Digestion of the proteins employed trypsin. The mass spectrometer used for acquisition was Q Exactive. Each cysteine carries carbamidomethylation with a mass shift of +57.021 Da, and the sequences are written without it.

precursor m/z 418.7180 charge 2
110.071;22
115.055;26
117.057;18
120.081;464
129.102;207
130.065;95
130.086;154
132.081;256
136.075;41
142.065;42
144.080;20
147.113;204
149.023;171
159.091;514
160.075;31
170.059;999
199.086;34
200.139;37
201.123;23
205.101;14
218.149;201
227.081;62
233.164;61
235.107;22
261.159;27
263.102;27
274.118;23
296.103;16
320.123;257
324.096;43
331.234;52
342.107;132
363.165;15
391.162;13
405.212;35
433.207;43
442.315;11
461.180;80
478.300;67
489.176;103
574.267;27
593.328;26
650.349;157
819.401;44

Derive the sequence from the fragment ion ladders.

Precursor m/z 418.7180, charge 2+, neutral mass 835.421 Da.

y ladder, starting at 19.018 for water plus a proton, read from the C-terminus:
y1 147.113: +128.095 = K
y2 218.149: +71.036 = A
y3 331.234: +113.085 = L/I
y4 478.300: +147.066 = F
y5 593.328: +115.028 = D
y6 650.349: +57.021 = G
Between the last y ion and the whole peptide (MH+): 186.08 = W

The match is WGDFLAK (calculated mass 835.423 Da). The mass differences alone cannot distinguish L from I.

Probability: 99%
Matched peaks:
| m/z | ion |
|---|---|
| 120.081 | Imm-F |
| 129.102 | y1-H2O |
| 130.086 | y1-NH3 |
| 147.113 | y1 |
| 159.091 | Imm-W |
| 200.139 | y2-H2O |
| 201.123 | y2-NH3 |
| 218.149 | y2 |
| 320.123 | GDF internal |
| 331.234 | y3 |
| 433.207 | GDFL internal |
| 478.300 | y4 |
| 593.328 | y5 |
| 650.349 | y6 |